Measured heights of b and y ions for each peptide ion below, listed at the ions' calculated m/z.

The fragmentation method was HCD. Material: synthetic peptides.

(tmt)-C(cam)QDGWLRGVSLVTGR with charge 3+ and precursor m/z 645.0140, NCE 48
175.1190,100 [y1] 232.1404,23 [y2] 333.1881,24 [y3] 390.2009,47 [b1] 432.2565,21 [y4]
518.2595,22 [b2] 529.3275,5 [y10++] 545.3406,12 [y5] 573.2898,8 [b7++] 601.8005,7 [b8++]
632.3726,33 [y6] 633.2864,70 [b3] 650.8779,32 [y12++] 690.3079,61 [b4] 694.8508,20 [b10++]
731.4410,8 [y7] 788.4625,43 [y8] 876.3871,18 [b5] 989.4712,3 [b6]

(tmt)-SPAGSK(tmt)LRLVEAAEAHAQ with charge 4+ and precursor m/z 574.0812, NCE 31
147.0764,18 [y1] 218.1135,27 [y2] 426.2096,9 [y4] 542.3136,27 [b4] 623.3717,55 [b14+++]
647.0507,100 [b15+++] 692.7371,18 [b16+++] 970.0725,9 [b15++]

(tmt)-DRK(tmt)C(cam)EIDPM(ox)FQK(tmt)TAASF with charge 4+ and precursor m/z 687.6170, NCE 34
166.0863,15 [y1] 253.1183,11 [y2] 345.1971,3 [b1] 383.2147,4 [b5+++] 420.9093,1 [b6+++]
459.2516,100 [b7+++] 491.6026,12 [b8+++] 501.2982,1 [b2] 540.6144,12 [b9+++] 574.3184,9 [b5++]
589.6372,1 [b10+++] 630.8604,3 [b6++] 632.3234,1 [b11+++] 688.3738,77 [b7++] 736.9002,3 [b8++]
751.4094,1 [b12+++] 808.7709,1 [b14+++] 810.4179,4 [b9++] 832.4500,1 [b15+++] 853.4981,4 [y6]
1128.6251,1 [y8]

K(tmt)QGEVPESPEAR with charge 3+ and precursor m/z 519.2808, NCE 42
175.1190,30 [y1] 243.6655,9 [b2++] 246.1561,42 [y2] 272.1762,9 [b3++] 393.1931,13 [y7++]
472.2514,18 [y4] 486.3238,29 [b2] 543.3452,33 [b3] 559.2834,66 [y5] 672.3878,89 [b4]
688.3260,32 [y6] 771.4562,11 [b5] 785.3788,100 [y7] 884.4472,9 [y8]

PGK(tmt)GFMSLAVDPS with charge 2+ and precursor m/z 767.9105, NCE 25
203.1026,33 [y2] 318.1296,11 [y3] 424.2385,3 [b6++] 467.7545,3 [b7++] 488.2351,2 [y5]
512.3394,3 [b3] 524.2966,7 [b8++] 559.8151,28 [b9++] 609.3493,28 [b10++] 666.8628,100 [b11++]
716.4293,6 [b5] 847.4698,3 [b6] 934.5018,2 [b7] 1047.5858,3 [b8] 1118.6229,3 [b9]
1217.6914,5 [b10] 1332.7184,8 [b11]

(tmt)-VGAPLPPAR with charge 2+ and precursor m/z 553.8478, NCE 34
175.1190,7 [y1] 329.2386,4 [b1] 386.2601,2 [b2] 440.2616,3 [y4] 457.2972,6 [b3]
554.3500,100 [b4] 650.3984,4 [y6] 667.4340,10 [b5] 778.4570,5 [y8] 932.5767,1 [b8]